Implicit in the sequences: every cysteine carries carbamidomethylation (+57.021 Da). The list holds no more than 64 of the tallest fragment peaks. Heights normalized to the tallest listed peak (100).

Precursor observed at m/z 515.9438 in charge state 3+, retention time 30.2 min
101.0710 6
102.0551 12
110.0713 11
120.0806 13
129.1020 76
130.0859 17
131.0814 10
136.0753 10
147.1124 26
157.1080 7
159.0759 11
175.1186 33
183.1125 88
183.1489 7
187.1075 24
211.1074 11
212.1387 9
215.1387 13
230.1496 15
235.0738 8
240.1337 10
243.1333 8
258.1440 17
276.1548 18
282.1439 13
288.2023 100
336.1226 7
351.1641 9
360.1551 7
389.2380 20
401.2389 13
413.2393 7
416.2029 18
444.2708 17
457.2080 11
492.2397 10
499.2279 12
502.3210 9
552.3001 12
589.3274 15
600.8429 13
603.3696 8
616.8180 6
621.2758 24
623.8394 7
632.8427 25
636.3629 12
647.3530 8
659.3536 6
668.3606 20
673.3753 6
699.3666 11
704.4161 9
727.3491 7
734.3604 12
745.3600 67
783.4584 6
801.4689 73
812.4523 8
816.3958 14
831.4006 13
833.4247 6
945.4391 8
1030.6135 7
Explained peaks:
y1: 147.1124
y2: 276.1548
y3: 389.2380
y4: 502.3210
y5: 603.3696
y6: 704.4161
y7: 801.4689
y7++: 401.2389
y9: 1030.6135
y10++: 589.3274
y11++: 632.8427
y12++: 668.3606
b2: 211.1074
b3: 282.1439
b7: 745.3600
y1-H2O: 129.1020
y1-NH3: 130.0859
y2-H2O: 258.1440
y7-H2O: 783.4584
y11-CH4SO++: 600.8429
y11-H2O++: 623.8394
y12-CH4SO++: 636.3629
y12-H2O++: 659.3536
b4-H2O: 351.1641
b7-H2O: 727.3491
a2: 183.1125
AS-CO internal: 131.0814
AS internal: 159.0759
TK-H2O internal: 212.1387
TI internal: 215.1387
TK internal: 230.1496
SM(+15.99) internal: 235.0738
IE internal: 243.1333
SM(+15.99)T internal: 336.1226
PTTI internal: 413.2393
immonium Q: 101.0710
immonium E: 102.0551
First choice: (-17.03)-QVASM(+15.99)TKPTTIIEK
Estimated probability: 0.99
Molecular formula: C67H116N16O23S | Monoisotopic mass: 1544.8120 Da | Intensity explained: 63% | Protein: Fatty acid-binding protein, heart (FABP3, P05413) | Residues: 32-45 | Species: Homo sapiens | Measured neutral mass: 1544.810 Da | Residues the ladder does not order: Q1-V2, T6-K7

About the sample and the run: Taxonomy: Homo sapiens. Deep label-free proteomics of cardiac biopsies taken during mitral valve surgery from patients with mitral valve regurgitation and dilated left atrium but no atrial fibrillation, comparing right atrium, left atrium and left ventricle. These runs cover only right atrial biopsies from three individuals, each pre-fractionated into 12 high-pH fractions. Experimental condition: material: right atrium biopsy; clinical group: mitral valve regurgitation; fraction: 12. Enzyme: trypsin. Instrument and fragmentation method: Q Exactive, HCD.